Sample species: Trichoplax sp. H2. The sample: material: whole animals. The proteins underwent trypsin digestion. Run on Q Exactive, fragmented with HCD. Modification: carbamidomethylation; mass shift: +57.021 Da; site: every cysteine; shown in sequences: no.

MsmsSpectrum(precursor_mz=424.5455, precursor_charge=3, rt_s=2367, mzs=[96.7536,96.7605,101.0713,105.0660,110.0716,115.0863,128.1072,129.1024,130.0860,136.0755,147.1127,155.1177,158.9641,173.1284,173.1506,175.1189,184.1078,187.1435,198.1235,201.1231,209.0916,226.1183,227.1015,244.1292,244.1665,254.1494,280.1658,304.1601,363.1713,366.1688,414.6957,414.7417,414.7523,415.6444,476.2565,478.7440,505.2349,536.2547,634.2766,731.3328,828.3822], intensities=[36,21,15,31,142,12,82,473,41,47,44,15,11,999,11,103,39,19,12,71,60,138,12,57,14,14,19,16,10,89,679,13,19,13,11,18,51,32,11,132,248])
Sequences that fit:
- SIDKPPENSER, probability 0.99
Calculated monoisotopic mass: 1270.6153 Da
Matched intensity: 66%
Backbone bonds with an ion: 8 of 10
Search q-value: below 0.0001
Measured neutral mass: 1270.615 Da
Marked peaks: 173.13 [a2] | 175.12 [y1] | 201.12 [b2] | 209.09 [int(PE-18)] | 227.10 [int(PE)] | 244.13 [int(DK)] | 304.16 [y2] | 366.17 [y6(2+)] | 414.70 [y7(2+)] | 478.74 [y8(2+)] | 505.23 [y4] | 536.25 [y9(2+)] | 634.28 [y5] | 731.33 [y6] | 828.38 [y7]